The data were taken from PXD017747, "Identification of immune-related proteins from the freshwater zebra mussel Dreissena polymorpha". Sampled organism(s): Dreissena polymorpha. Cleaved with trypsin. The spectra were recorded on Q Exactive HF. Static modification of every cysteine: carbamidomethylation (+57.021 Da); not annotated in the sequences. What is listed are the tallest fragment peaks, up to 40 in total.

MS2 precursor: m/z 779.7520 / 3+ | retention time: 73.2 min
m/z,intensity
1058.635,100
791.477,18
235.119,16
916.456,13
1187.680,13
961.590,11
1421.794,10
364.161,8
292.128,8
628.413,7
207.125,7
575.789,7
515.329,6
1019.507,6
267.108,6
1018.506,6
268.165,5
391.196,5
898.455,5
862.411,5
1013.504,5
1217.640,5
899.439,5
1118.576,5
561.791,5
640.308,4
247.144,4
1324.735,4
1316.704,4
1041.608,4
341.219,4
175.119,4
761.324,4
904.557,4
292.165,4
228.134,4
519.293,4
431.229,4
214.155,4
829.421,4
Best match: KYQVYFSPHEPGIYILNIR (99%)
PTMs: none; Formula: C112H165N27O28; Monoisotopic mass: 2336.2317 Da; Matched intensity: 86%; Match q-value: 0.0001; From protein: Filamin-A (DPMN_032751, A0A9D4RKE0); Location: 308-326; Neutral mass: 2336.234 Da
Peak labels:
- 175.119: y1
- 207.125: int PH-CO
- 228.134: int QV
- 235.119: int PH
- 267.108: int HE
- 268.165: int PGI
- 292.128: int YQ
- 292.165: b2
- 341.219: int ILN
- 364.161: int PHE
- 391.196: int YQV
- 431.229: int PGIY
- 515.329: y4
- 519.293: b4
- 575.789: b9²⁺
- 628.413: y5
- 640.308: b10²⁺
- 791.477: y6
- 829.421: b6
- 898.455: b7-H2O
- 899.439: b7-NH3
- 904.557: y7
- 916.456: b7
- 961.590: y8
- 1013.504: b8
- 1041.608: y9-NH3
- 1058.635: y9
- 1187.680: y10
- 1324.735: y11
- 1421.794: y12